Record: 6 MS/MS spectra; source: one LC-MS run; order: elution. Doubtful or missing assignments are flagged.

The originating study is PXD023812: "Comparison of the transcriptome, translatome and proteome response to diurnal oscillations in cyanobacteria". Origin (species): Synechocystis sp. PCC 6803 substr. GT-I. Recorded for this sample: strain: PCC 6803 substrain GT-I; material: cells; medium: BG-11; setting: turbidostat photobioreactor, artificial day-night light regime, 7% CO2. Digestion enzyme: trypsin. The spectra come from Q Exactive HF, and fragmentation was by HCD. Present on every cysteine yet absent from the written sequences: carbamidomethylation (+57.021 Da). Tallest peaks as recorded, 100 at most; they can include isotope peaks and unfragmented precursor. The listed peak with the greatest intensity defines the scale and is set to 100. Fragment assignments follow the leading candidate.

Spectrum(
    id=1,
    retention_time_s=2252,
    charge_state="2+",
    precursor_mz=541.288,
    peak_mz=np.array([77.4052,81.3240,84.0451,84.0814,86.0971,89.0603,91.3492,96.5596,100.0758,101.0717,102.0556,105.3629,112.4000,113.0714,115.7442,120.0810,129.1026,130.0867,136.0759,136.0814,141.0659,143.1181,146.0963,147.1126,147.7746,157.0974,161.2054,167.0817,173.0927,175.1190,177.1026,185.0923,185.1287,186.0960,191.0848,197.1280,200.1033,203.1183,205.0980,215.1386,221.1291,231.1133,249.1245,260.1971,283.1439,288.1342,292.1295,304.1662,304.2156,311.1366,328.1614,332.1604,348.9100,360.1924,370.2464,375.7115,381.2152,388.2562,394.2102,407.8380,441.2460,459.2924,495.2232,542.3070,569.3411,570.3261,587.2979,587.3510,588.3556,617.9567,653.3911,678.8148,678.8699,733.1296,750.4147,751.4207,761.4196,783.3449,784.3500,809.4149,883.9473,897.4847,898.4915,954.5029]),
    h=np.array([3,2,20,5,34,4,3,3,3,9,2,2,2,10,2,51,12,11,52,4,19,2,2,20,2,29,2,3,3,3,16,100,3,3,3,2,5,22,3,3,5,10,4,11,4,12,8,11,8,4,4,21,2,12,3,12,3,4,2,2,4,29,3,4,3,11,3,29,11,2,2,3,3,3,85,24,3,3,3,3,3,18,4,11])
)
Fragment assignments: none
Call: unassigned

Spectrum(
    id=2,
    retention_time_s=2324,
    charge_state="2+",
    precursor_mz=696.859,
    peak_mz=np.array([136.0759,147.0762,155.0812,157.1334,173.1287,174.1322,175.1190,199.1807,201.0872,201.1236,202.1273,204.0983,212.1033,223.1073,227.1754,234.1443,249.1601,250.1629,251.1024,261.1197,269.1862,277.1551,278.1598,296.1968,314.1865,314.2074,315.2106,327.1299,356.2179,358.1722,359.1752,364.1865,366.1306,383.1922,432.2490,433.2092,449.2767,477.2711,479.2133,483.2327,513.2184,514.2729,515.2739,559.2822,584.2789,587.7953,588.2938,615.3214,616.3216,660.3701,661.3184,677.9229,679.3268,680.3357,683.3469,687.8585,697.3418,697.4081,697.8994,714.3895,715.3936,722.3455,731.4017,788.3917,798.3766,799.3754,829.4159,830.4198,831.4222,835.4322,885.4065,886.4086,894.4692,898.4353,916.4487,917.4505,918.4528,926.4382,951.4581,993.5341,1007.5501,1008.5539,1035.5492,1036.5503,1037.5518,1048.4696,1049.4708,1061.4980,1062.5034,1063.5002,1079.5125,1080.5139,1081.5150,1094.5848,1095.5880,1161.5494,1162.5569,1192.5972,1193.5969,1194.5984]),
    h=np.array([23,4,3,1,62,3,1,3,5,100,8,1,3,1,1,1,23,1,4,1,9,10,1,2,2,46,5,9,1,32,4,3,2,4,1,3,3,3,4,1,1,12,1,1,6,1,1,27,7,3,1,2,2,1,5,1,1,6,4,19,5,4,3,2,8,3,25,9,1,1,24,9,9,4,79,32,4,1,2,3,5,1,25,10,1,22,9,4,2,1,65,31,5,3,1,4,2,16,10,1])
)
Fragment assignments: none
Call: unidentified

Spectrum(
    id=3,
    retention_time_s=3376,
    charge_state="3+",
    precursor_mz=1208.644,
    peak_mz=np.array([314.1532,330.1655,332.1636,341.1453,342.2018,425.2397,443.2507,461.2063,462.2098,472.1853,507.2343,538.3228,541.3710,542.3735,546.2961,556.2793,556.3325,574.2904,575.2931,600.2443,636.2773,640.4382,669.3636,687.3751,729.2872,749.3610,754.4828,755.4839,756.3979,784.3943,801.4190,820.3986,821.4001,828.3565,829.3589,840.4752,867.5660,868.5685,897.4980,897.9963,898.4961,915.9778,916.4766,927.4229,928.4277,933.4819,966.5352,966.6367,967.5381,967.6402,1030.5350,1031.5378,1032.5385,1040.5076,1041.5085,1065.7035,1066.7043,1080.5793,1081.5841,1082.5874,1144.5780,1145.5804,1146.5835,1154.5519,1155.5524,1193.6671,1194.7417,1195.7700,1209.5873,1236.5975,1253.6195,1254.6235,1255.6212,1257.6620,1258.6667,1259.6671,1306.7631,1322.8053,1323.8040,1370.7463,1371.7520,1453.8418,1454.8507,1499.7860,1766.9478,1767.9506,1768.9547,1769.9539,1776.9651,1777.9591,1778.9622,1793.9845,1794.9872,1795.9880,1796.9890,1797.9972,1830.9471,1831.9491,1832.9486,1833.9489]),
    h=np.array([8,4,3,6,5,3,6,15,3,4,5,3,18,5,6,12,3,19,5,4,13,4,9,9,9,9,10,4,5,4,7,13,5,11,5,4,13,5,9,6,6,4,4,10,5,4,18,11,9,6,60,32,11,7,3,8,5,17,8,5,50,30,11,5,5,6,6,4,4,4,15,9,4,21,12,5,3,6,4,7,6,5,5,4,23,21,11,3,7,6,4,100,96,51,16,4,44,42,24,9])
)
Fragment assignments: none
Call: no peptide assigned

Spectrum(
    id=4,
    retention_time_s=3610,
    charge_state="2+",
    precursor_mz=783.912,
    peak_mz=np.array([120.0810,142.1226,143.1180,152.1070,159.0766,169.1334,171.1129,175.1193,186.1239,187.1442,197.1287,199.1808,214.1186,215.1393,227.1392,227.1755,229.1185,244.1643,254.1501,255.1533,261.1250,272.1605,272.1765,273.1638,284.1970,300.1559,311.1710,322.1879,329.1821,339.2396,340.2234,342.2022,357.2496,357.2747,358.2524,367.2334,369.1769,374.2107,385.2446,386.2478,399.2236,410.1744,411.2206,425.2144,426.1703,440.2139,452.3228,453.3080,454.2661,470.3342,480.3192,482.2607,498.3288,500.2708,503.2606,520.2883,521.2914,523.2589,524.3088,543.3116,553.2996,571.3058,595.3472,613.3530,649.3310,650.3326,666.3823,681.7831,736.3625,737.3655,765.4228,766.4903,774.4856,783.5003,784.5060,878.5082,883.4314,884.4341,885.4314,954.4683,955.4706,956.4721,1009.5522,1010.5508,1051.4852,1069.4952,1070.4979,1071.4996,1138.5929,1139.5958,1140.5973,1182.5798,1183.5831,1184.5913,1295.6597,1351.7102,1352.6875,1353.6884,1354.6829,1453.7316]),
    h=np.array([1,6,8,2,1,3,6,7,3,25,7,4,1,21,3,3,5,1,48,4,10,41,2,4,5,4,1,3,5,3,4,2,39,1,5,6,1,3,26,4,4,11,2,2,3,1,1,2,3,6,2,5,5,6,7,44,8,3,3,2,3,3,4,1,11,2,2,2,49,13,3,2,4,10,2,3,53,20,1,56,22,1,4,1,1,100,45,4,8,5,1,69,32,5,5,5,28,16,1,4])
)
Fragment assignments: none
Call: no confident match

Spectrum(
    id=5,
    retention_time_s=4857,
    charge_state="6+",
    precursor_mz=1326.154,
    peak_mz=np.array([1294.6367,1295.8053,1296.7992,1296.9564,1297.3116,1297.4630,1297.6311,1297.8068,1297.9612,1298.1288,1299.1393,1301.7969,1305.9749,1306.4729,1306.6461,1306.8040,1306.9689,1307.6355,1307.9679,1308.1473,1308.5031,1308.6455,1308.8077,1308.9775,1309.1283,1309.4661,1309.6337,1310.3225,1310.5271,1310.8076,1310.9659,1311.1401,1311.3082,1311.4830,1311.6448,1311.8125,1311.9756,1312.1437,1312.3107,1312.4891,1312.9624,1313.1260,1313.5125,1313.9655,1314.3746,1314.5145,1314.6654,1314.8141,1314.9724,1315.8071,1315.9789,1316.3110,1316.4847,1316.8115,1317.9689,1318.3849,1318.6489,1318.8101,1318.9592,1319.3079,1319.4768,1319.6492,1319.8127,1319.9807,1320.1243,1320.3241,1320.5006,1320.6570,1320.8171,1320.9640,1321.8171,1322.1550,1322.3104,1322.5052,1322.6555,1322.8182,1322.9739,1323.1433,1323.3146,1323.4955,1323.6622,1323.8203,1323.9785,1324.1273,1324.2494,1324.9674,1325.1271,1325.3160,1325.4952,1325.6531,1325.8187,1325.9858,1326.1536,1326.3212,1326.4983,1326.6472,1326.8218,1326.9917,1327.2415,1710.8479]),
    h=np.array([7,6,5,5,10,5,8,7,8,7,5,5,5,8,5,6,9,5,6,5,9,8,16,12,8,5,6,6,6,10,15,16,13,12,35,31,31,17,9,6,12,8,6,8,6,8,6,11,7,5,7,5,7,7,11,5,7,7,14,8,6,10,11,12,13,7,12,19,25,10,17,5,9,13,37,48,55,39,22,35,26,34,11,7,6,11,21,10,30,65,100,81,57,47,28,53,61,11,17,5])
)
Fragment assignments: none
Call: not identified

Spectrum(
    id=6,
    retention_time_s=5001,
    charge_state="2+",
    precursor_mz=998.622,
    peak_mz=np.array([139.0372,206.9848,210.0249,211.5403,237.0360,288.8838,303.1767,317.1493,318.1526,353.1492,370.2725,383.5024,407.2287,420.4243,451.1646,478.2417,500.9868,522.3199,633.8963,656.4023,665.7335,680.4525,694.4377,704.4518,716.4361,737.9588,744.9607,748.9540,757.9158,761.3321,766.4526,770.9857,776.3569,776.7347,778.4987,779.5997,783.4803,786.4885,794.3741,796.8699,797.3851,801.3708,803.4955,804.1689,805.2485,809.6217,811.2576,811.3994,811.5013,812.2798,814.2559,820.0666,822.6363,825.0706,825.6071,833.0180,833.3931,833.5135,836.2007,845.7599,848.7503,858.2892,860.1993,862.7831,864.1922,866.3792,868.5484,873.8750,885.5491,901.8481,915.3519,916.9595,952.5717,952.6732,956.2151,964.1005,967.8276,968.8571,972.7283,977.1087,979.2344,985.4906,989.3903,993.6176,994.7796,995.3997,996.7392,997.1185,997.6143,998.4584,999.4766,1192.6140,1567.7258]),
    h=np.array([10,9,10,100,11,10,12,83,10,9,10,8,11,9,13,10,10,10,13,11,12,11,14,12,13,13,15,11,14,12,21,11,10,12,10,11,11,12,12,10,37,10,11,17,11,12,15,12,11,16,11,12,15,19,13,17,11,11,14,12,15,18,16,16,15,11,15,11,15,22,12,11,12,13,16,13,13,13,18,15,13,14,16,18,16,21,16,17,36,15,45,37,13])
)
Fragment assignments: none
Call: no reliable match